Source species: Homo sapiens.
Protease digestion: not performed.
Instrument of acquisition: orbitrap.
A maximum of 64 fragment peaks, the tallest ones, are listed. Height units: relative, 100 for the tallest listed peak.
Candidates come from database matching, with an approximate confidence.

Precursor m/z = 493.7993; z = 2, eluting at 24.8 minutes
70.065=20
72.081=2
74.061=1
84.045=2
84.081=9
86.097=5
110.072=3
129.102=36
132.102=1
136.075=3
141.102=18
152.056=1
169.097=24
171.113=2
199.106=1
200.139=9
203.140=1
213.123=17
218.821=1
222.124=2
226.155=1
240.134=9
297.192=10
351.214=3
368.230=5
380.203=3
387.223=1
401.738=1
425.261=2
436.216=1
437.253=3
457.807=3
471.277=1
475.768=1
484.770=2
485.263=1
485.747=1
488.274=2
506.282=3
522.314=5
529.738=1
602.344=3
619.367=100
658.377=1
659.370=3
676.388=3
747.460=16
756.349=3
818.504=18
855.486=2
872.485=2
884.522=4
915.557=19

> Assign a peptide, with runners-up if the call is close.
* APAKPPRHL (99%)

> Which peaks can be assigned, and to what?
{"P immonium": 70.07, "K-NH3 immonium": 84.08, "L/I immonium": 86.10, "H immonium": 110.07, "y1": 132.10, "a2": 141.10, "b2": 169.10, "internal AK": 200.14, "b3-H2O": 222.12, "internal KP": 226.16, "b3": 240.13, "internal PAK": 297.19, "internal PPR": 351.21, "b4": 368.23, "y3": 425.26, "internal PPRH": 488.27, "y4": 522.31, "y5-NH3": 602.34, "y5": 619.37, "y6": 747.46, "y7": 818.50, "b8": 855.49, "y8": 915.56}

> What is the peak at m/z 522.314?
The peak at m/z 522.314 is the ion y4, which here means the last 4 residues (PRHL), charge 1+.

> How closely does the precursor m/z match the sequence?
The m/z calculates to 493.7983, so the error is +1.9 ppm.

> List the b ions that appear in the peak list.
b2, b3, b4 and b8.

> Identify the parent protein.
WD repeat-containing protein 44 (WDR44, Q5JSH3), residues 210 to 218.